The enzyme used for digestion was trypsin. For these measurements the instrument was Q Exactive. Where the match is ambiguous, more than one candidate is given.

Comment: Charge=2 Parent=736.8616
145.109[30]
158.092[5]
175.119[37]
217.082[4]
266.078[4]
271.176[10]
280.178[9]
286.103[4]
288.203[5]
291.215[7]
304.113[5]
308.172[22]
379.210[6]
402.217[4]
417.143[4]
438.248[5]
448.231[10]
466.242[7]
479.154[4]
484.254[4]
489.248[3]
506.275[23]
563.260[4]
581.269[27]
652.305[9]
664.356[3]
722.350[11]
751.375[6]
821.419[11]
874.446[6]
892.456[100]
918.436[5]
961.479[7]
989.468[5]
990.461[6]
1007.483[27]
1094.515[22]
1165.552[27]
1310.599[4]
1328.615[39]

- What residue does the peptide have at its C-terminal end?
  Arginine, symbol R.

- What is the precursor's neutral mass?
  By the relation M = (m/z − 1.00728) × 2, M is 1471.709 Da.

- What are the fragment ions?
  892.456 -> y8 | 175.119 -> y1 | 145.109 -> cleaved tag | 581.269 -> b4 | 1165.552 -> y11 | 1007.483 -> y9 | 506.275 -> y4 | 1094.515 -> y10 | 308.172 -> b1 | 821.419 -> y7 | 722.350 -> y6 | 448.231 -> b3-H2O | 271.176 -> y2-NH3 | 280.178 -> a1 | 652.305 -> b5 | 466.242 -> b3 | 990.461 -> y9-NH3 | 874.446 -> y8-H2O | 751.375 -> b6 | 379.210 -> b2 | 989.468 -> y9-H2O | 288.203 -> y2 | 304.113 -> internal SES | 158.092 -> y1-NH3 | 438.248 -> a3 | 286.103 -> internal SES-H2O | 563.260 -> b4-H2O | 402.217 -> y3-NH3 | 217.082 -> internal SE | 489.248 -> y4-NH3

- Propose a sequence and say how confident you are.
  (itraq4)-YASN(deam)AVSESMIR
Posterior probability: 0.99
Runners-up: none

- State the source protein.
  Aspartyl aminopeptidase (Dnpep, Q9Z2W0), residues 379 to 390; the same sequence is also encoded elsewhere (other genes: 1).

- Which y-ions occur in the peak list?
  y1, y2, y4, y6, y7, y8, y9, y10 and y11.